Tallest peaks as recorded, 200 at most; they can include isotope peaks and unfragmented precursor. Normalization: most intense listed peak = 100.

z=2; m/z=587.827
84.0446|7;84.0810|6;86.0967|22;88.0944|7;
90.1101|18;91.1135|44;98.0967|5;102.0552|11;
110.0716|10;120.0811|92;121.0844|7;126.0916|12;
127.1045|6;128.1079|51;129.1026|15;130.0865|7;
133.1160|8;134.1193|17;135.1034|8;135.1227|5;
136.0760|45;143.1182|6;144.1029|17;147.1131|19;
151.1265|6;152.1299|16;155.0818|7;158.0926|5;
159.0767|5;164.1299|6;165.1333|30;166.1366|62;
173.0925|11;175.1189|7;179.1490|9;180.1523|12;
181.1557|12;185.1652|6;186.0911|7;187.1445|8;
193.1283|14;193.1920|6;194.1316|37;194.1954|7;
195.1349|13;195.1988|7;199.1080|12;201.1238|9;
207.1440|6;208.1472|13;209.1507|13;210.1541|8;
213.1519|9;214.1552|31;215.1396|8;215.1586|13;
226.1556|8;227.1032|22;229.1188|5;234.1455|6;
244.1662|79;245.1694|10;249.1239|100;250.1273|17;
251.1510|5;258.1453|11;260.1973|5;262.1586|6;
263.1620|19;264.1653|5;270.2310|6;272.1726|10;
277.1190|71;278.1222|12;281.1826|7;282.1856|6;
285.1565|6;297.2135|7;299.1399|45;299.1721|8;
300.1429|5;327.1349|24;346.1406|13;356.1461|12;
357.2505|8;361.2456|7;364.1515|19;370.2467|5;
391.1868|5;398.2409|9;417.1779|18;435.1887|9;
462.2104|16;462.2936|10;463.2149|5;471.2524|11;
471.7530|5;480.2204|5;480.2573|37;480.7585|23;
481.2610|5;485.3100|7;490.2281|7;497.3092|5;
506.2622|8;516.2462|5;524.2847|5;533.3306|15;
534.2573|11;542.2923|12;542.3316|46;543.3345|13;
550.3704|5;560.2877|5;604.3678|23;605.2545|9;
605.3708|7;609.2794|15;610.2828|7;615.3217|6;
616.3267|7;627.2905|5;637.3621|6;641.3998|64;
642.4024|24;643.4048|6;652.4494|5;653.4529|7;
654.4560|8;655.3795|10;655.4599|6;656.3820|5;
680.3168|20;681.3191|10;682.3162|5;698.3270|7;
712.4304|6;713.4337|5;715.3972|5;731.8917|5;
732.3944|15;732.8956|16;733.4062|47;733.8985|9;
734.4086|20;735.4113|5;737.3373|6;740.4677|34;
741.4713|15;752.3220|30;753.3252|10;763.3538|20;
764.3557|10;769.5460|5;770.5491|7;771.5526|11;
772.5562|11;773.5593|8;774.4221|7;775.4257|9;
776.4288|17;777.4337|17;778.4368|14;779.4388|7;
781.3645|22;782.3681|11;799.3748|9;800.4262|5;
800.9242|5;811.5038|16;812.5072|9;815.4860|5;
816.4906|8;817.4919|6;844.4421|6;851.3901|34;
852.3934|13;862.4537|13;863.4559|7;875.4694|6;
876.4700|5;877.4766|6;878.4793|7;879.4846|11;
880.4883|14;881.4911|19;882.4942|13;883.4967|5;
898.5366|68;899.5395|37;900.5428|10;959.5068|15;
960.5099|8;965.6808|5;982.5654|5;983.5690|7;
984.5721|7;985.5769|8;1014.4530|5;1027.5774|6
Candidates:
#1 FESAVVGGAIPK, probability 0.99
Formula: C54H87N13O16 | Share of listed intensity explained: 34% | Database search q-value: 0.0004 | Precursor neutral mass: 1173.639 Da | Order not shown by the fragments: G8-A9
Peaks accounted for: Imm-E-18 84.0446, Imm-K-17 84.0810, Imm-L/I 86.0967, Imm-E 102.0552, Imm-F 120.0811, Imm-F iso1 121.0844, y1-18 129.1026, y1-17 130.0865, y1 147.1131, y2-18 226.1556, y2 244.1662, y2 iso1 245.1694, a2 249.1239, a2 iso1 250.1273, int SAV 258.1453, b2 277.1190, b2 iso1 278.1222, int VGGA 285.1565, int GGAI 299.1721, b3-18 346.1406, y3 357.2505, b3 364.1515, b4-18 417.1779, b4 435.1887, y5 485.3100, a5 506.2622, b5-18 516.2462, b5 534.2573, y6 542.3316, y6 iso1 543.3345, b6-18 615.3217, y7 641.3998, y7 iso1 642.4024, y7 iso2 643.4048, y8 740.4677, y8 iso1 741.4713, y9 811.5038, y9 iso1 812.5072, y10 898.5366, y10 iso1 899.5395, y10 iso2 900.5428, y11 1027.5774

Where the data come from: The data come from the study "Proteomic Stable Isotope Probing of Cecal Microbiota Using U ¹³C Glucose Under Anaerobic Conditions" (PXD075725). Experimental condition: organism: mouse cecal microbiota; treatment: 100% U-13C glucose labelling; medium: deoxygenated M9 medium with 0.3 g/L sodium thioglycolate; setting: anaerobic incubation. Protein digestion was performed with trypsin. For these measurements the instrument was Orbitrap Fusion Lumos and fragmentation was done by HCD.